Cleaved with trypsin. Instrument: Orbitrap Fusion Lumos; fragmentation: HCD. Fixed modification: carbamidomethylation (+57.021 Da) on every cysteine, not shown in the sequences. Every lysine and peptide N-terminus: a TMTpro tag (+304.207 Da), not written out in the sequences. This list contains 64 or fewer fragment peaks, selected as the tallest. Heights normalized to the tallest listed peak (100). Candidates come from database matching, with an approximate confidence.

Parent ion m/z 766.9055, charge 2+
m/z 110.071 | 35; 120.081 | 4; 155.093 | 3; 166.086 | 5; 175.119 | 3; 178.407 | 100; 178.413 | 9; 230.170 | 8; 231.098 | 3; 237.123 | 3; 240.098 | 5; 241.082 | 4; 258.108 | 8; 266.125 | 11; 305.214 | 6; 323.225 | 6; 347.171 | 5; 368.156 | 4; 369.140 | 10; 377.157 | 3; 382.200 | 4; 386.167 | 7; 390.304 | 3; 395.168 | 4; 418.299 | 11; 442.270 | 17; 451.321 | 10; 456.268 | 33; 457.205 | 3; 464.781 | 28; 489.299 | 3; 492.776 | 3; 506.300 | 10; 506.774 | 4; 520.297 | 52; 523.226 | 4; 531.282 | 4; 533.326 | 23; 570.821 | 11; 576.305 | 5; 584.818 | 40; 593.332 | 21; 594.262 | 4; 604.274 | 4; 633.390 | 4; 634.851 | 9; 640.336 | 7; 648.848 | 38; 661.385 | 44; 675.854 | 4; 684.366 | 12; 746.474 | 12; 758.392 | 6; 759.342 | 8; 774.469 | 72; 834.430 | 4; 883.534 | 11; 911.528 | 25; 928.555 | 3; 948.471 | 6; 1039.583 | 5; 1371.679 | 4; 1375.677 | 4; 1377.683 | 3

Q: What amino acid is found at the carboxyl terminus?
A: The residue is phenylalanine (F).

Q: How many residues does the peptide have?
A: It has 10 residues.

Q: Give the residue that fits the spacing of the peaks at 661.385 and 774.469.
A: Gap of 113.084 observed, consistent with residue mass 113.084 for leucine or isoleucine (L/I).

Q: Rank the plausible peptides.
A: IDQLHQEQAF
Certainty: 99%
Other candidates: none close

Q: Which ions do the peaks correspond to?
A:
* 166.086 = y1
* 237.123 = y2
* 759.342 = y6
* 418.299 = b1
* 533.326 = b2
* 661.385 = b3
* 774.469 = b4
* 911.528 = b5
* 456.268 = b5^2+
* 1039.583 = b6
* 520.297 = b6^2+
* 584.818 = b7^2+
* 648.848 = b8^2+
* 684.366 = b9^2+
* 347.171 = y3-H2O
* 604.274 = y5-H2O
* 576.305 = b7-NH3^2+
* 640.336 = b8-NH3^2+
* 675.854 = b9-NH3^2+
* 390.304 = a1
* 633.390 = a3
* 746.474 = a4
* 883.534 = a5
* 758.392 = p-NH3^2+
* 240.098 = internal-QE-H2O
* 258.108 = internal-QE
* 266.125 = internal-HQ
* 368.156 = internal-QEQ-H2O
* 377.157 = internal-HQE-H2O
* 386.167 = internal-QEQ
* 395.168 = internal-HQE
* 457.205 = internal-QEQA
* 523.226 = internal-HQEQ
* 110.071 = immonium H
* 120.081 = immonium F
* 305.214 = cleaved tag

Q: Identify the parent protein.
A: Sorting nexin-2 (SNX2, O60749), residues 374 to 383.